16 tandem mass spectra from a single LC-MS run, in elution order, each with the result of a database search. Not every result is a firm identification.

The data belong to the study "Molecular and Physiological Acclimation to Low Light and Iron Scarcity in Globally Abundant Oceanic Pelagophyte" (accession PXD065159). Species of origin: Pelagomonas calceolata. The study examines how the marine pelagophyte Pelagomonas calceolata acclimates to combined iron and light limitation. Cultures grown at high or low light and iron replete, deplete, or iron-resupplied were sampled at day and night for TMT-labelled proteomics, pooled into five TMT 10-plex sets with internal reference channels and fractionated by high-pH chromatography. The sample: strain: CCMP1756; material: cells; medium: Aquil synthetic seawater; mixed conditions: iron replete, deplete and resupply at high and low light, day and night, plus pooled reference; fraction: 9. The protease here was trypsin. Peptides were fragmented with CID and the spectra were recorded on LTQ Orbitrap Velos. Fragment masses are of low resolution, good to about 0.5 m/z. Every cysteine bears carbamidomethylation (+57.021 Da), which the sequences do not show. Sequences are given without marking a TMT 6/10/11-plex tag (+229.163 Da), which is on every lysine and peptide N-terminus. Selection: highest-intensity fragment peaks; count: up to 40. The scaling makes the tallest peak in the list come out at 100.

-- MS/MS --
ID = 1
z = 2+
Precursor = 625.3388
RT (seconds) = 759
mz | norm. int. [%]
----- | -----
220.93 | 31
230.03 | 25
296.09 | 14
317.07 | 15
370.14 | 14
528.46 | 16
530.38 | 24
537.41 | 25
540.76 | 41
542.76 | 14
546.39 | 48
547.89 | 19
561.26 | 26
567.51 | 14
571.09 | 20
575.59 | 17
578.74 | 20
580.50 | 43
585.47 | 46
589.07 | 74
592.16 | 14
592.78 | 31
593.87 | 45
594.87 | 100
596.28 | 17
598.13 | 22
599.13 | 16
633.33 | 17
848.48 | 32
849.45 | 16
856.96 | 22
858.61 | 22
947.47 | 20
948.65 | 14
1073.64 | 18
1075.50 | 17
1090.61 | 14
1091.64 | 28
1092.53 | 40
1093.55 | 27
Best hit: SSTQSQVQR
P(correct): 85%
Lower-ranked matches: nothing close
Monoisotopic mass: 1248.6625 Da; Backbone bonds with an ion: 6 of 8; Protein match: PDZ domain-containing protein (PECAL_2P12940, A0A8J2SI82); Protein positions: 303-311; Organism: Pelagomonas calceolata; Observed mass: 1248.663 Da; Residues whose order the peaks leave open: S2-Q4
Assignments:
m/z 530.38: y4
m/z 317.07: b1
m/z 633.33: b4
m/z 848.48: b6
m/z 947.47: b7
m/z 1075.50: b8
m/z 849.45: b6 iso1
m/z 948.65: b7 iso1

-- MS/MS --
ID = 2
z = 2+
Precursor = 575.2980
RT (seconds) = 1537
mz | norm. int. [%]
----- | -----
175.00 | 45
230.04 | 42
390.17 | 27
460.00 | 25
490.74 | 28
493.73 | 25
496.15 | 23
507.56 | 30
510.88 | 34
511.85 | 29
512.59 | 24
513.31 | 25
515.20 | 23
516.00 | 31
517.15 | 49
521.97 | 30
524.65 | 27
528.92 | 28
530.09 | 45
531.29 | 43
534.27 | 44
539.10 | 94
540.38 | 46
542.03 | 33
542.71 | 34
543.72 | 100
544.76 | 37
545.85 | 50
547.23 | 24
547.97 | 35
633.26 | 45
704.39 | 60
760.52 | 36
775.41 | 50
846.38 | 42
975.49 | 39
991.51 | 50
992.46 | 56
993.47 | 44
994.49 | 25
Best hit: CGSVAAAER
P(correct): 95%
Lower-ranked matches: nothing close
Monoisotopic mass: 1148.5811 Da; Backbone bonds with an ion: 7 of 8; Observed mass: 1148.581 Da; Residues whose order the peaks leave open: G2-S3
Assignments:
m/z 175.00: y1
m/z 517.15: y5
m/z 760.52: y8
m/z 390.17: b1
m/z 534.27: b3
m/z 633.26: b4
m/z 704.39: b5
m/z 775.41: b6
m/z 846.38: b7
m/z 975.49: b8

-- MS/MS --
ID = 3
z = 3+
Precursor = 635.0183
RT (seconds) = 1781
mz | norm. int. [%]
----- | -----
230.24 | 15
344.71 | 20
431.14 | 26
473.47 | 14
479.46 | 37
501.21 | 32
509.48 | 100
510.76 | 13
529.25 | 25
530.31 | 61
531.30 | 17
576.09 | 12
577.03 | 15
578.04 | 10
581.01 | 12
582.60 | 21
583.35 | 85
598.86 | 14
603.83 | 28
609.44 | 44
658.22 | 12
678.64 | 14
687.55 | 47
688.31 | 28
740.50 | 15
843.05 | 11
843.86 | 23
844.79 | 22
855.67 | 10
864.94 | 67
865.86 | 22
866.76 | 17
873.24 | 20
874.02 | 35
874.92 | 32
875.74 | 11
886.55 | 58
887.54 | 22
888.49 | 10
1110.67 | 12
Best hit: QGDLQDAEEKRR
P(correct): 70%
Lower-ranked matches: nothing close
Observed mass: 1902.033 Da
Assignments:
m/z 344.71: y3²⁺
m/z 509.48: y6²⁺
m/z 687.55: y9²⁺
m/z 530.31: b3
m/z 886.55: b6
m/z 479.46: b7²⁺
m/z 864.94: b11²⁺
m/z 678.64: y9-H2O²⁺
m/z 531.30: b3 iso1
m/z 887.54: b6 iso1

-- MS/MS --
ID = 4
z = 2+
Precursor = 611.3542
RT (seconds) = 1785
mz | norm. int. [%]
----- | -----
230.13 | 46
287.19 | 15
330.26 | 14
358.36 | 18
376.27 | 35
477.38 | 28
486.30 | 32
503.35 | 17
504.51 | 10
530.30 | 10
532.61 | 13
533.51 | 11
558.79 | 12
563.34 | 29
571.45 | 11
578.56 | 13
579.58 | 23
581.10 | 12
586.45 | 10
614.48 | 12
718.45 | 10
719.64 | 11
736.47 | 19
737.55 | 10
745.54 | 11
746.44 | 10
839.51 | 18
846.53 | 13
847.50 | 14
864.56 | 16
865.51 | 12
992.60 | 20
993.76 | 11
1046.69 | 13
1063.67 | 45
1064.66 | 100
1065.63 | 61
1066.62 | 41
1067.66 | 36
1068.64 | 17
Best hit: GAQQMTK
P(correct): 95%
Lower-ranked matches: nothing close
Monoisotopic mass: 1220.6953 Da; Backbone bonds with an ion: 6 of 6; Observed mass: 1220.694 Da; Residues whose order the peaks leave open: none
Assignments:
m/z 376.27: y1
m/z 477.38: y2
m/z 736.47: y4
m/z 864.56: y5
m/z 287.19: b1
m/z 486.30: b3
m/z 614.48: b4
m/z 745.54: b5
m/z 846.53: b6
m/z 718.45: y4-H2O
m/z 847.50: y5-NH3
m/z 330.26: a2
m/z 586.45: a4
m/z 358.36: b2 or y1-H2O
m/z 737.55: y4 iso1

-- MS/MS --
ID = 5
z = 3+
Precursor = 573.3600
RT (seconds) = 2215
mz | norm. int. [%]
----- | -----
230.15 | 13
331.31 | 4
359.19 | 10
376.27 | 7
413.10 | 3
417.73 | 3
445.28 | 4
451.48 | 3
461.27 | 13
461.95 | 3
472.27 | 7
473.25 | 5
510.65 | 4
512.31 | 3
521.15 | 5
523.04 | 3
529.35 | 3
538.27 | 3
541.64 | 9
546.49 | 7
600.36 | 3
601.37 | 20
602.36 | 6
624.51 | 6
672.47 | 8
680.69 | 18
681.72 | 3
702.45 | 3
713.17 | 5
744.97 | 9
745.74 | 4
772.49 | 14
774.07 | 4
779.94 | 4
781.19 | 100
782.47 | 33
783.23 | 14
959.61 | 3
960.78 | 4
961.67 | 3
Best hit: EIEPVSTKK
P(correct): 95%
Lower-ranked matches: nothing close
Monoisotopic mass: 1717.0594 Da; Backbone bonds with an ion: 5 of 8; Observed mass: 1717.058 Da; Residues whose order the peaks leave open: P4-V5, S6-K8
Assignments:
m/z 376.27: y1
m/z 461.27: y4²⁺
m/z 680.69: y8²⁺
m/z 359.19: b1
m/z 472.27: b2
m/z 601.37: b3
m/z 331.31: a1
m/z 602.36: b3 iso1

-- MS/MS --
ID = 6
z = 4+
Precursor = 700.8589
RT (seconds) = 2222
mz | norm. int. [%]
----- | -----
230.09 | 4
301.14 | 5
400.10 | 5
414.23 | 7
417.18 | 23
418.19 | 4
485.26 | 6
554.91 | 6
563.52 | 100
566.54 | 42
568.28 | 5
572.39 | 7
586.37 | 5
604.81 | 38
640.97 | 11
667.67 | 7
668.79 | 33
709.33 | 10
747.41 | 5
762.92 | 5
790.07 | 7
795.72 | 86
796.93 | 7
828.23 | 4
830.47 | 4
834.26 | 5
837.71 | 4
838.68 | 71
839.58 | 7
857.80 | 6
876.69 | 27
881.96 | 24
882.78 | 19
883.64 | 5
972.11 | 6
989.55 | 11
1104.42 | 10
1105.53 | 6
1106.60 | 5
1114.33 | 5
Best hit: none found
Observed mass: 2799.406 Da

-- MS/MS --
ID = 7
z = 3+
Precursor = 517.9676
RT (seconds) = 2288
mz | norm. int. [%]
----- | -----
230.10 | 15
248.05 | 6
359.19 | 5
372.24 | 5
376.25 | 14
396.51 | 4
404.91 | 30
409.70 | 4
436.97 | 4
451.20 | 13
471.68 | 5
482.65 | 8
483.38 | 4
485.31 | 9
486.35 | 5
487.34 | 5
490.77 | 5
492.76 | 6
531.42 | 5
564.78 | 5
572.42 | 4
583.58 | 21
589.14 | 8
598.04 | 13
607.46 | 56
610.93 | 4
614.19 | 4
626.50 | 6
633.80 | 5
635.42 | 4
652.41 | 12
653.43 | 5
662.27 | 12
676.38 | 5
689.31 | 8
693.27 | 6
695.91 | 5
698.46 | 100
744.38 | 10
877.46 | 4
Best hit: AAISGDRFEK
P(correct): 95%
Lower-ranked matches: nothing close
Monoisotopic mass: 1550.8822 Da; Backbone bonds with an ion: 7 of 9; Protein match: DNA replication complex GINS protein PSF3 N-terminal domain-containing protein (PCAL00307_LOCUS19633, A0A7S4ECV8); Protein positions: 115-124; Organism: Pelagomonas calceolata; Observed mass: 1550.881 Da; Residues whose order the peaks leave open: G5-D6, F8-E9
Assignments:
m/z 376.25: y1
m/z 652.41: y3
m/z 404.91: y4²⁺
m/z 490.77: y6²⁺
m/z 626.50: y9²⁺
m/z 372.24: b2
m/z 485.31: b3
m/z 572.42: b4
m/z 744.38: b6
m/z 451.20: b7²⁺
m/z 359.19: y1-NH3
m/z 635.42: y3-NH3
m/z 653.43: y3 iso1

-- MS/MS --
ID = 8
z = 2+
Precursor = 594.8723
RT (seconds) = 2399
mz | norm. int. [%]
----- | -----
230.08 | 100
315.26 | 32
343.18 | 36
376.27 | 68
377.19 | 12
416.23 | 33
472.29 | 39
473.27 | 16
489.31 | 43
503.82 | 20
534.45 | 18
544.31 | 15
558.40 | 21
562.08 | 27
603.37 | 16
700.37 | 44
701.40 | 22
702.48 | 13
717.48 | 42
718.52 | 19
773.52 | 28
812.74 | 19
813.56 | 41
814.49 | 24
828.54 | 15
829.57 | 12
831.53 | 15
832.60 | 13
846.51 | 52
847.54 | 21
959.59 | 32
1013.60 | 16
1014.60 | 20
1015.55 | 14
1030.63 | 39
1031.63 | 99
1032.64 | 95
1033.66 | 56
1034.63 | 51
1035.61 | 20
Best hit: ADAAAALK
P(correct): 70%
Lower-ranked matches: nothing close
Observed mass: 1187.730 Da
Assignments:
m/z 376.27: y1
m/z 489.31: y2
m/z 702.48: y5
m/z 773.52: y6
m/z 416.23: b2
m/z 558.40: b4
m/z 700.37: b6
m/z 813.56: b7
m/z 472.29: y2-NH3
m/z 377.19: y1 iso1
m/z 473.27: y2-NH3 iso1
m/z 701.40: b6 iso1
m/z 814.49: b7 iso1

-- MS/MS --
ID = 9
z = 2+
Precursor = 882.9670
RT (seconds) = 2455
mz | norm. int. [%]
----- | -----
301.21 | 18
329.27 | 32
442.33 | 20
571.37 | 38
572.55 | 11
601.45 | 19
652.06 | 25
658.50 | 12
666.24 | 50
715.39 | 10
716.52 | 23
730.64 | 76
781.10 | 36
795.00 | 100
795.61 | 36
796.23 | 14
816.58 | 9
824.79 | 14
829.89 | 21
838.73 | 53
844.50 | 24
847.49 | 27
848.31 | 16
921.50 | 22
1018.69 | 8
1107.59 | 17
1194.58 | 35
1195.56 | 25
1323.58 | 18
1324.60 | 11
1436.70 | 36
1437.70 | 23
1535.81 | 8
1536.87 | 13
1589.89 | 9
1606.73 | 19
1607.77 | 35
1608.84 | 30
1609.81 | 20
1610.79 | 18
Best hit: VLESGEKEEESA
P(correct): 99%
Lower-ranked matches: nothing close
Monoisotopic mass: 1763.9195 Da; Backbone bonds with an ion: 11 of 11; Protein match: Sec-independent protein translocase protein TatA (PECAL_3P04130, A0A8J2SN64); Protein positions: 134-145; Organism: Pelagomonas calceolata; Observed mass: 1763.919 Da; Residues whose order the peaks leave open: none
Assignments:
m/z 921.50: y6
m/z 1107.59: y8
m/z 1194.58: y9
m/z 1323.58: y10
m/z 1436.70: y11
m/z 329.27: b1
m/z 442.33: b2
m/z 571.37: b3
m/z 658.50: b4
m/z 715.39: b5
m/z 844.50: b6
m/z 601.45: b7²⁺
m/z 666.24: b8²⁺
m/z 730.64: b9²⁺
m/z 795.00: b10²⁺
m/z 838.73: b11²⁺
m/z 301.21: a1
m/z 572.55: b3 iso1
m/z 1195.56: y9 iso1
m/z 1324.60: y10 iso1
m/z 1437.70: y11 iso1

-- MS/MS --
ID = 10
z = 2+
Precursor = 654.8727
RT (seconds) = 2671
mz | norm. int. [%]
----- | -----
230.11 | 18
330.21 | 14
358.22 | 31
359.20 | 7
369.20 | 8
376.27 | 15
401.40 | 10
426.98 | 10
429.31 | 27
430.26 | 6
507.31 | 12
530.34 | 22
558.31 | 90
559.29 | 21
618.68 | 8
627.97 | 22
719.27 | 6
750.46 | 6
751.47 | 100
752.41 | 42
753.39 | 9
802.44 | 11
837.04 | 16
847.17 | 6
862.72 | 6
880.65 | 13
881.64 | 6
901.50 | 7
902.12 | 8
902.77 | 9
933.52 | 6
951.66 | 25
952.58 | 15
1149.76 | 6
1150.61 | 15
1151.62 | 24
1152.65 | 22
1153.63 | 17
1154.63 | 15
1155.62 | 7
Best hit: QAEPFMK
P(correct): 80%
Lower-ranked matches: nothing close
Observed mass: 1307.731 Da
Assignments:
m/z 376.27: y1
m/z 507.31: y2
m/z 751.47: y4
m/z 880.65: y5
m/z 951.66: y6
m/z 358.22: b1
m/z 429.31: b2
m/z 558.31: b3
m/z 802.44: b5
m/z 330.21: a1
m/z 401.40: a2
m/z 530.34: a3
m/z 430.26: b2 iso1
m/z 559.29: b3 iso1
m/z 752.41: y4 iso1
m/z 881.64: y5 iso1
m/z 952.58: y6 iso1

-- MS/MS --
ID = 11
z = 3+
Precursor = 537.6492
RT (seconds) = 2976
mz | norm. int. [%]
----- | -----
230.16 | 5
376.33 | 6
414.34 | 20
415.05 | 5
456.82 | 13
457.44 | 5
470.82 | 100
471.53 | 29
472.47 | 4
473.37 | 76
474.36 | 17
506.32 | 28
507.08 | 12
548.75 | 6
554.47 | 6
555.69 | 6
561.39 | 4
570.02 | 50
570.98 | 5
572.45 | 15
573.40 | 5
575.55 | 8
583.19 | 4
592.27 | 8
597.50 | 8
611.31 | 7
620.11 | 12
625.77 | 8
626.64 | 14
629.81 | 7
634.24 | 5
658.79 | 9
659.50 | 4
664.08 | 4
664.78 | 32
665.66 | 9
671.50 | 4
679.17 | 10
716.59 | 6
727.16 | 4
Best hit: DVHMDLVVPK
P(correct): 85%
Lower-ranked matches: nothing close
Monoisotopic mass: 1609.9267 Da; Backbone bonds with an ion: 5 of 9; Protein match: Acetyl-coenzyme A synthetase (PCAL00307_LOCUS9557, A0A7S4E786); Protein positions: 233-242; Organism: Pelagomonas calceolata; Observed mass: 1609.926 Da; Residues whose order the peaks leave open: D1-D5
Assignments:
m/z 376.33: y1
m/z 473.37: y2
m/z 572.45: y3
m/z 671.50: y4
m/z 414.34: b5²⁺
m/z 470.82: b6²⁺
m/z 570.02: b8²⁺
m/z 554.47: y3-H2O
m/z 474.36: y2 iso1
m/z 573.40: y3 iso1

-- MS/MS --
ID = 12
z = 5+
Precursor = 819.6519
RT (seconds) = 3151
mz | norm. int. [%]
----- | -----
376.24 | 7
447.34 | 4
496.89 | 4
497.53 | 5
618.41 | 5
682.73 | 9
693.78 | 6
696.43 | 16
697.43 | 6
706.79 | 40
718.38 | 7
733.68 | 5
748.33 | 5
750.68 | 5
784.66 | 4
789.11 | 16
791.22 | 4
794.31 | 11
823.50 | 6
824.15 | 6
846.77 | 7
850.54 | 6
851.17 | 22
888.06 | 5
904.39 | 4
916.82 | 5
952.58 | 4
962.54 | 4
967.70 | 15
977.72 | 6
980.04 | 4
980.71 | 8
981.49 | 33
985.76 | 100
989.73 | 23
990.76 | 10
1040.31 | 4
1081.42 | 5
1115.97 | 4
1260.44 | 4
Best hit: GFFDNAFKNESFDNKPNAGSGLSTQKK
P(correct): 90%
Lower-ranked matches: nothing close
Monoisotopic mass: 4093.2247 Da; Backbone bonds with an ion: 7 of 26; Protein match: 2Fe-2S ferredoxin-type domain-containing protein (PCAL00307_LOCUS2806, A0A7S3ZLY0); Protein positions: 52-78; Organism: Pelagomonas calceolata; Observed mass: 4093.223 Da; Residues whose order the peaks leave open: G1-D4, N5-D13, N14-K15, P16-A18, G19-S23, T24-Q25
Assignments:
m/z 376.24: y1
m/z 733.68: y2
m/z 962.54: y4
m/z 682.73: y9²⁺
m/z 823.50: y12²⁺
m/z 706.79: y14³⁺
m/z 696.43: b4
m/z 989.73: b13²⁺
m/z 697.43: b4 iso1

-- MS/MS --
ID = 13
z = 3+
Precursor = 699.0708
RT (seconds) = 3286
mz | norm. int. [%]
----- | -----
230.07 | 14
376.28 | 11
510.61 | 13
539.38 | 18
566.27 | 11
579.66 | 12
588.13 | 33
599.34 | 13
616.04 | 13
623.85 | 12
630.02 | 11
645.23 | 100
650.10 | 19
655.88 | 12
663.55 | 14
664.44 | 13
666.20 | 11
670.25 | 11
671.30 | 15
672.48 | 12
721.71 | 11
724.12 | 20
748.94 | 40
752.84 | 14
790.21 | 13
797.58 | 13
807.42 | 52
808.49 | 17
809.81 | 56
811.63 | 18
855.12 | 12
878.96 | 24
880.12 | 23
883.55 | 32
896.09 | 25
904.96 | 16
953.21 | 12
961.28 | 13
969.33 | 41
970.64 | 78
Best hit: TFPSKGPDASFLTIR
P(correct): 40%
Lower-ranked matches: nothing close
Observed mass: 2094.191 Da
Assignments:
m/z 807.42: y7
m/z 809.81: y13²⁺
m/z 645.23: b8²⁺
m/z 724.12: b10²⁺
m/z 797.58: b11²⁺
m/z 904.96: b13²⁺
m/z 961.28: b14²⁺
m/z 510.61: y9²⁺ or b5²⁺
m/z 808.49: y7 iso1

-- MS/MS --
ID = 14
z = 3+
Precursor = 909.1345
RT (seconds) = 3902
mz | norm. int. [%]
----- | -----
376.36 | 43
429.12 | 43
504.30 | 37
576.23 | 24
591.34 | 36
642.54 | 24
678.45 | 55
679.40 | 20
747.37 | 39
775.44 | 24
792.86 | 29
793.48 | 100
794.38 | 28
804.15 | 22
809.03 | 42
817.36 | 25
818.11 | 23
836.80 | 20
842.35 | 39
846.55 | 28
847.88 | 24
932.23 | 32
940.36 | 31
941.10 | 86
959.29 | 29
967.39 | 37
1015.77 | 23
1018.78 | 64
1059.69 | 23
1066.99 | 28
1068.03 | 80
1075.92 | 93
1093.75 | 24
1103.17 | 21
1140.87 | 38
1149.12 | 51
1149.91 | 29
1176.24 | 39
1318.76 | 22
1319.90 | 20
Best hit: unidentified
Observed mass: 2724.382 Da

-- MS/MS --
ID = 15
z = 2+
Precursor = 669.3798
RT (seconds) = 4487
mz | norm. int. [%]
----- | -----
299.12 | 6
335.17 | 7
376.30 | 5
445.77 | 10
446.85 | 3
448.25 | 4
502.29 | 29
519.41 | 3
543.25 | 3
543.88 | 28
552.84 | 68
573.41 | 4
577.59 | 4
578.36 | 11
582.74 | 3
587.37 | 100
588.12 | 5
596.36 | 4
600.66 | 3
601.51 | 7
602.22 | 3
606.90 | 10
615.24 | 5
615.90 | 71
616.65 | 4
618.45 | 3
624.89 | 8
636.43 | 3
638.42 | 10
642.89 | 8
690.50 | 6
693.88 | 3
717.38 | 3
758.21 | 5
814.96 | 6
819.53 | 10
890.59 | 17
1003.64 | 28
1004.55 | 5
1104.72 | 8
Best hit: AYLLEALTSGA
P(correct): 90%
Lower-ranked matches: nothing close
Monoisotopic mass: 1336.7441 Da; Backbone bonds with an ion: 5 of 10; Observed mass: 1336.745 Da; Residues whose order the peaks leave open: A1-L4, S9-A11
Assignments:
m/z 335.17: y4
m/z 448.25: y5
m/z 519.41: y6
m/z 690.50: b4
m/z 819.53: b5
m/z 890.59: b6
m/z 1003.64: b7
m/z 1104.72: b8
m/z 1004.55: b7 iso1

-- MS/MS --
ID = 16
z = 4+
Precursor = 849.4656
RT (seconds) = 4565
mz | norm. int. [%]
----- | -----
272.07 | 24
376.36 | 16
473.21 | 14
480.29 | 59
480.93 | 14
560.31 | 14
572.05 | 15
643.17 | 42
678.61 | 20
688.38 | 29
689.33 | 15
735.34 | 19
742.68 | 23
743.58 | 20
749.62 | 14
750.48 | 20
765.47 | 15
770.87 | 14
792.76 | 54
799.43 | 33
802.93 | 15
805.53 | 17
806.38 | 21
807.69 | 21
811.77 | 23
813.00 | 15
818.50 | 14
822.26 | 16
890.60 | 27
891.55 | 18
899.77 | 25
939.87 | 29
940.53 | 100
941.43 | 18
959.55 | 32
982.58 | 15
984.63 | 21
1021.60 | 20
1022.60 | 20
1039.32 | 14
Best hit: LATEVSQLAAAAEVLTVAEEPLPPPPPSDPR
P(correct): 60%
Lower-ranked matches: nothing close
Observed mass: 3393.833 Da
Assignments:
m/z 272.07: y2
m/z 765.47: y7
m/z 959.55: y9
m/z 480.29: y9²⁺
m/z 799.43: y15²⁺
m/z 643.17: b11²⁺
m/z 792.76: b14²⁺
m/z 899.77: b16²⁺
m/z 984.63: b18²⁺
m/z 890.60: b16-H2O²⁺
m/z 940.53: b7-H2O or b17-H2O²⁺